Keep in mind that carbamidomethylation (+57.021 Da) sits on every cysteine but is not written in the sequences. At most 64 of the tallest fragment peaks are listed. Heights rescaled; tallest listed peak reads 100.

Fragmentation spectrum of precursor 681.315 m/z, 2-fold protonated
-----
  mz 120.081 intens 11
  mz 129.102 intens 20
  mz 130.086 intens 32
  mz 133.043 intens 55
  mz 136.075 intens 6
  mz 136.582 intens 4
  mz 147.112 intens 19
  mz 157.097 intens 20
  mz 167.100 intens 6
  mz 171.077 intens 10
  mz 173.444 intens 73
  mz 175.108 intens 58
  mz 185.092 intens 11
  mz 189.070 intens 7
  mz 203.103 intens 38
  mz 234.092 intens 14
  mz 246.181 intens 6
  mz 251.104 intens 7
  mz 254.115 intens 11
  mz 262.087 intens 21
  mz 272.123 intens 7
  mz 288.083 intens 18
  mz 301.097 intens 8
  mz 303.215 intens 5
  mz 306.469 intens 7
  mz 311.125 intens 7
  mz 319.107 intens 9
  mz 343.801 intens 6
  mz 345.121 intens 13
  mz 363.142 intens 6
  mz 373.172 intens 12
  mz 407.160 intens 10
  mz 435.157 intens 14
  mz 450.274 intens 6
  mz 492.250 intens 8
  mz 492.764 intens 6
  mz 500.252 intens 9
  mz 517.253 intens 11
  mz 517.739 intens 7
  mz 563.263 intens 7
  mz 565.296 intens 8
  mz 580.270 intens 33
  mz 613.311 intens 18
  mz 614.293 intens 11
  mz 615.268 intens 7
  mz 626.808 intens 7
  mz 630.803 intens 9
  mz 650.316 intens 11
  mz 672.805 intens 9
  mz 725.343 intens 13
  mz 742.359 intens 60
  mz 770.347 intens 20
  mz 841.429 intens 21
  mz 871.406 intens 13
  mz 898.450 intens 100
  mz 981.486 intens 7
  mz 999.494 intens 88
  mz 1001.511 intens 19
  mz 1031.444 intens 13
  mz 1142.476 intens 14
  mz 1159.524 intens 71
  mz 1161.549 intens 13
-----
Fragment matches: 147.11 y1 +K, 303.22 y2 +R, 450.27 y3 +F, 613.31 y4 +M(+31.99), 742.36 y5 +E, 841.43 y6 +V, 898.45 y7 +G, 999.49 y8 +T, 500.25 y8^2, 1159.52 y9 +C, 580.27 y9^2, 203.10 b2 +TT, 129.10 y1-18, 130.09 y1-17, 981.49 y8-18, 185.09 b2-18, 345.12 b3-18, 175.11 a2, 672.81 prec-17^2, 157.10 int(GV), 234.09 int(TC-28), 262.09 int(TC), 301.10 int(CTG-18), 319.11 int(CTG), 120.08 imm F, 133.04 imm C(cam)
First choice: TTCTGVEM(+31.99)FRK [fairly high, 90%]
Mods: dioxidation on M8; Theoretical neutral mass: 1360.6115 Da; Matched intensity: 65%; Bonds covered: 9 of 10; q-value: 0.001; Species: Fusobacterium nucleatum; Measured neutral mass: 1360.615 Da; Residues the ladder does not order: none

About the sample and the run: The sample material stems from Fusobacterium nucleatum subsp. nucleatum ATCC 23726. Proteins alkylated, acetone precipitated and trypsin digested; peptides desalted and analysed by nano LC-MS/MS on an Orbitrap Fusion with PicoView ion source. Experimental condition: strain: ATCC 23726. The protease here was trypsin. The mass spectrometer used was Orbitrap Fusion, with HCD as the fragmentation method.